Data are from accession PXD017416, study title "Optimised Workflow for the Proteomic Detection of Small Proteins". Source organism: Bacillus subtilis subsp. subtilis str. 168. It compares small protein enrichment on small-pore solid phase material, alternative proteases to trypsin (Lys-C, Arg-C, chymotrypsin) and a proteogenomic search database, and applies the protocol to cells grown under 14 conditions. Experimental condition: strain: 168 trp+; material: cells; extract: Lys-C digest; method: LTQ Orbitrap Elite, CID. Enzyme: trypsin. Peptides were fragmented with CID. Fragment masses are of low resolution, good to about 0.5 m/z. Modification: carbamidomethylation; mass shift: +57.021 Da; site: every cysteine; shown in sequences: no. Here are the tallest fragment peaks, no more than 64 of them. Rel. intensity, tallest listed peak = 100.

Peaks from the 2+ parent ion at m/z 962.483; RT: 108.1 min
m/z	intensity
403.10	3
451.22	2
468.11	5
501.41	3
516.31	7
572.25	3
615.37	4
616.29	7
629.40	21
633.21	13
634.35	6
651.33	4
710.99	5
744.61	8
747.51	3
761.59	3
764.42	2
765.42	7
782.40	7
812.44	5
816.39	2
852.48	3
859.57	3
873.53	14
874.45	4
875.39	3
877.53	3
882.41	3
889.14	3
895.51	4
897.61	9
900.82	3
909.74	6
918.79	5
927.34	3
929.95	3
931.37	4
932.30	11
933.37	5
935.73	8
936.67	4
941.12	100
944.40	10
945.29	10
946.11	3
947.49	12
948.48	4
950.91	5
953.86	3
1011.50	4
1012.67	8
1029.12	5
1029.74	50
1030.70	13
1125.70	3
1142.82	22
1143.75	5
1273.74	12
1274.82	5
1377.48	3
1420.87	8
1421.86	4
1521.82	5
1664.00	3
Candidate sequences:
  (+43.01)-SGNTTFMIGVEDIRVNK (likely)
Ions assigned: b4+ at 403.10 | y4+ at 516.31 | y5+ at 629.40 | b6-H2O+ at 633.21 | b6+ at 651.33 | y12++ at 710.99 | y6+ at 744.61 | y13++ at 761.59 | b7-H2O+ at 764.42 | b7-NH3+ at 765.42 | b7+ at 782.40 | y7+ at 873.53 | y7+ 13C at 874.45 | b8-H2O+ at 877.53 | b8+ at 895.51 | y16++ at 897.61 | y9-H2O+ at 1011.50 | y9-NH3+ at 1012.67 | y9+ at 1029.74 | y9+ 13C at 1030.70 | y10-NH3+ at 1125.70 | y10+ at 1142.82 | y10+ 13C at 1143.75 | y11+ at 1273.74 | y11+ 13C at 1274.82 | y12+ at 1420.87 | y12+ 13C at 1421.86 | y13+ at 1521.82 | b15+ at 1664.00